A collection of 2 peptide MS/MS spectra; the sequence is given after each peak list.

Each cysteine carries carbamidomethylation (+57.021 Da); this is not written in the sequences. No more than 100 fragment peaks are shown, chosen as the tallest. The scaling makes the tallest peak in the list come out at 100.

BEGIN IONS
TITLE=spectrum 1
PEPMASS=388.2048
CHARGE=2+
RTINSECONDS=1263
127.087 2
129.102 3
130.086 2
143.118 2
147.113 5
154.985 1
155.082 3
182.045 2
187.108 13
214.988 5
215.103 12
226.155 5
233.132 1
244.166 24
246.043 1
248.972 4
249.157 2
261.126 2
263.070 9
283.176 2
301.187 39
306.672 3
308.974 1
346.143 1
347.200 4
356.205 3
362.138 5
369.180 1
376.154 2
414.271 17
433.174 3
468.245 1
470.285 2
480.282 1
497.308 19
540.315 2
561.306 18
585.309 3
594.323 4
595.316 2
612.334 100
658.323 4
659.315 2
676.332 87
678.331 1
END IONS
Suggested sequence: VDM[+15.9949]LGPK (confidence 0.99)
Mods: oxidation on M3
Mass error: +0.6 ppm
Share of listed intensity explained: 90%
Protein's organism: Plasmodium falciparum
Marked peaks: 147.113 y1, 244.166 y2, 301.187 y3, 414.271 y4, 561.306 y5, 676.332 y6, 215.103 b2, 362.138 b3, 129.102 y1-H2O, 130.086 y1-NH3, 226.155 y2-H2O, 283.176 y3-H2O, 497.308 y5-CH4SO, 612.334 y6-CH4SO, 658.323 y6-H2O, 468.245 b5-CH4SO, 187.108 a2, 356.205 parent-CH4SO++, 127.087 int GP-CO, 155.082 int GP, 233.132 int M[+15.9949]L-CO, 261.126 int M[+15.9949]L, 263.070 int DM[+15.9949], 376.154 int DM[+15.9949]L, 433.174 int DM[+15.9949]LG

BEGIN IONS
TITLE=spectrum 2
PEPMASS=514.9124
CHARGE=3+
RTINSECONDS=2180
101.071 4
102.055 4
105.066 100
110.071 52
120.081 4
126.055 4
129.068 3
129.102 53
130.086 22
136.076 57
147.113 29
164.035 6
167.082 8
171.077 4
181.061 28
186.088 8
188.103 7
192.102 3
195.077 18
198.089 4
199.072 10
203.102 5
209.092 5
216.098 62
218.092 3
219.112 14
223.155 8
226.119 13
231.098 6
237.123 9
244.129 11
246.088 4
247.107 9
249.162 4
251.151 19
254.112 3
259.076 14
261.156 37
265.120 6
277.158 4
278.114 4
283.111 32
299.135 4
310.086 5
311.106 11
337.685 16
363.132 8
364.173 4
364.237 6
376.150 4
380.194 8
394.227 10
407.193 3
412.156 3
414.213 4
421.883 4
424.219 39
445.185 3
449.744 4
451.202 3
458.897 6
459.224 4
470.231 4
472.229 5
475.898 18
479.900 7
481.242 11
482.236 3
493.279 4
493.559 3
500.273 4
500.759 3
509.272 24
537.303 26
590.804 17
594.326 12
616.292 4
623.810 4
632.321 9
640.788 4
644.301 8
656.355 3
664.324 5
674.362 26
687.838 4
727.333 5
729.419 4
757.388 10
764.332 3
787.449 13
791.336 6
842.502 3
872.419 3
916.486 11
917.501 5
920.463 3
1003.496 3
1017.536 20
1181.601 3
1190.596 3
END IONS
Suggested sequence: SQM[+15.9949]YTELHIYNK (confidence 0.99)
Mods: oxidation on M3
Mass error: -2.0 ppm
Share of listed intensity explained: 64%
Protein's organism: Plasmodium falciparum
Marked peaks: 147.113 y1, 261.156 y2, 424.219 y3, 537.303 y4, 674.362 y5, 337.685 y5++, 787.449 y6, 394.227 y6++, 916.486 y7, 1017.536 y8, 509.272 y8++, 590.804 y9++, 664.324 y10++, 216.098 b2, 363.132 b3, 129.102 y1-H2O, 130.086 y1-NH3, 244.129 y2-NH3, 407.193 y3-NH3, 449.744 y7-H2O++, 500.759 y8-NH3++, 632.321 y10-CH4SO++, 198.089 b2-H2O, 199.072 b2-NH3, 299.135 b3-CH4SO, 188.103 a2, 203.102 int TE-CO, 223.155 int LH-CO, 231.098 int TE, 237.123 int YT-CO, 247.107 int YT-H2O, 251.151 int LH, 265.120 int YT, 278.114 int YN, 283.111 int M[+15.9949]Y-CO, 311.106 int M[+15.9949]Y, 364.237 int LHI, 380.194 int ELH, 412.156 int M[+15.9949]YT, 414.213 int HIY, 481.242 int TELH, 493.279 int ELHI, 101.071 imm(Q), 102.055 imm(E), 110.071 imm(H), 136.076 imm(Y)

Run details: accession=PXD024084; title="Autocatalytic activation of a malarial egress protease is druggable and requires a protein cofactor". The analysed material came from Plasmodium falciparum 3D7. The study examines how the malaria parasite egress protease SERA6 is activated at egress. Internally HA-tagged SERA6 (SERA6-mTAP) was immunoprecipitated from schizonts sampled over the course of egress. Coomassie-stained gel bands were analysed by peptide mapping to define the processed SERA6 species and co-purifying proteins. The protein sample was treated with trypsin for digestion. Instrument: Orbitrap Fusion Lumos, HCD.